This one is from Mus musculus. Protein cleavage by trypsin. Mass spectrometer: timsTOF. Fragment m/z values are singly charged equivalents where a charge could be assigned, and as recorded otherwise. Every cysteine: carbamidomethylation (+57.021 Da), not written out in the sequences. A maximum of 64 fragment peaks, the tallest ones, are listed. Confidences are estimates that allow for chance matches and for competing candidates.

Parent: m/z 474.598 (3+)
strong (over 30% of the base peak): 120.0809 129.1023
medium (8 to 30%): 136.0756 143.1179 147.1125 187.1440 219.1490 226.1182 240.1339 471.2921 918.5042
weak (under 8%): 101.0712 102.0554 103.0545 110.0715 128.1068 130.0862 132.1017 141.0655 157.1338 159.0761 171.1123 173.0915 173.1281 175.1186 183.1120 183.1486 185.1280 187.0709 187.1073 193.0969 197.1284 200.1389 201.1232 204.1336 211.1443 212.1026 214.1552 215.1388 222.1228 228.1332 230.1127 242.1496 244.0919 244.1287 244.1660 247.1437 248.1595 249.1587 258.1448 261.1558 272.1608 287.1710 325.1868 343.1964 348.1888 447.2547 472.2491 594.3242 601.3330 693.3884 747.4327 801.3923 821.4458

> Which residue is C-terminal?
Lysine [K].

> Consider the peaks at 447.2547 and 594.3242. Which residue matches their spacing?
The interval measures 147.0695 and matches phenylalanine (F), residue mass 147.0684.

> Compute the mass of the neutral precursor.
From (m/z − 1.00728) × 3 we get 1420.772 Da.

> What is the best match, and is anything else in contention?
FVEKPQVFVSNK (99%)

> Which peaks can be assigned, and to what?
imm(F) 120.0809
y1-H2O 129.1023
y8 918.5042
a2 219.1490
int. EK-H2O 240.1339
int. PQ 226.1182
y1 147.1125
y5 594.3242
y1-NH3 130.0862
y3 348.1888
int. PQV 325.1868
b5 601.3330
imm(Q) 101.0712
b2 247.1437
imm(E) 102.0554
y4 447.2547
int. EK 258.1448
y6 693.3884
y2 261.1558
y2-NH3 244.1287
int. QV-CO 200.1389
y7 821.4458
int. VS 187.1073
int. QV 228.1332

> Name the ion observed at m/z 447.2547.
m/z: 447.2547 | Ion: y4 | Description: the last 4 residues (VSNK), charge 1+

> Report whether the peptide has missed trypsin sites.
No, none.